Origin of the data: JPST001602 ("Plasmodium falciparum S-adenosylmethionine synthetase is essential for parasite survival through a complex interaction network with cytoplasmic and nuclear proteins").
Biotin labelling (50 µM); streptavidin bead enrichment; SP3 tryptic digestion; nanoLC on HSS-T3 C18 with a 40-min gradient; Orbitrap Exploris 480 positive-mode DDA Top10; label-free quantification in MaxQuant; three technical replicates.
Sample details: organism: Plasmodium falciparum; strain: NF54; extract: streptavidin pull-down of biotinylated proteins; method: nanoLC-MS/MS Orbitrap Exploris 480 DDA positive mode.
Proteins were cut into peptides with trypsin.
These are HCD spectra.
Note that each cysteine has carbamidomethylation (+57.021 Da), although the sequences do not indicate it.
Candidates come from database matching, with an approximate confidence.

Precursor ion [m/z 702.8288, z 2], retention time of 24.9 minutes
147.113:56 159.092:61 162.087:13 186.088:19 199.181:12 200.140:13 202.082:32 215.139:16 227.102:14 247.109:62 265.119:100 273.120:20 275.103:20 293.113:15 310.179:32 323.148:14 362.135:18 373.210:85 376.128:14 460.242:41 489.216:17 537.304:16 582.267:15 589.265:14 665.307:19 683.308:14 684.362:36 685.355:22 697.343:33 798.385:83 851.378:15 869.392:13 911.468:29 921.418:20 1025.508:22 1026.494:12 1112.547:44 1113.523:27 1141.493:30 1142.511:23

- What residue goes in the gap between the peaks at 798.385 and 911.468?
  Between the peaks lies a gap of 113.083, matching leucine or isoleucine (L/I), for which the residue mass is 113.084.

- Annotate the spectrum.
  {"147.113": "y1", "310.179": "y2", "537.304": "y4", "697.343": "y5", "798.385": "y6", "911.468": "y7", "1025.508": "y8", "1112.547": "y9", "293.113": "b2", "275.103": "b2-H2O", "362.135": "b3-H2O", "589.265": "b5-H2O", "265.119": "a2", "202.082": "internal-SN", "215.139": "internal-LT", "376.128": "internal-TCN", "489.216": "internal-NLTC"}

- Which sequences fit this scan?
  EYSNLTCNLYK
How sure: confident, 99%

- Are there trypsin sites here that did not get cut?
  Zero.

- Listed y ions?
  y1, y2, y4, y5, y6, y7, y8 and y9.

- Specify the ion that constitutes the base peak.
  It is a2 at m/z 265.119: the first 2 residues (EY), charge 1+, minus CO.